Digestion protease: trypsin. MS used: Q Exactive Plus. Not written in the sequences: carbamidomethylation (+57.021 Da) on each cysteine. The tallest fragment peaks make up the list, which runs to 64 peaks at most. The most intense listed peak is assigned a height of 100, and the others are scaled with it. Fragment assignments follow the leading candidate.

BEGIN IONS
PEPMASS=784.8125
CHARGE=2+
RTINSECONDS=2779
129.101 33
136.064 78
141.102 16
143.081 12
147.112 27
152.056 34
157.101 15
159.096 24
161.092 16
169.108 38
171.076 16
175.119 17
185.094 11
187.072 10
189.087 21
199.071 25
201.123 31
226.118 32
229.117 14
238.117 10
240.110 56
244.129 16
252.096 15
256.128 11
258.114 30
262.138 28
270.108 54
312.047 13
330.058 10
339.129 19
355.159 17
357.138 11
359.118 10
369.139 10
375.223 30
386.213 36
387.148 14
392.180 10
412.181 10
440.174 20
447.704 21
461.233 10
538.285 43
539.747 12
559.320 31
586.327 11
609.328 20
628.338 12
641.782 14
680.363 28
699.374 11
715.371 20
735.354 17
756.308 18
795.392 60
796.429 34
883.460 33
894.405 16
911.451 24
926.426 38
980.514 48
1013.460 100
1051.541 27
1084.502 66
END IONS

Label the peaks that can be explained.
m/z 1013.46: y9
m/z 1084.50: y10
m/z 795.39: y7
m/z 538.29: y4
m/z 926.43: y8
m/z 129.10: y1-18
m/z 375.22: y3
m/z 680.36: y6
m/z 262.14: y2
m/z 147.11: y1
m/z 189.09: b2
m/z 609.33: y5
m/z 244.13: y2-18
m/z 171.08: b2-18
m/z 161.09: a2
m/z 641.78: y12-98^2+
m/z 387.15: b4-98
m/z 392.18: int. YLD

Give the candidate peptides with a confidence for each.
TSS[+79.9663]EASMDAAYLDK
Match probability: 90%
Alternative assignments: TS[+79.9663]SEASMDAAYLDK 5%
The doubt is over which residue is modified.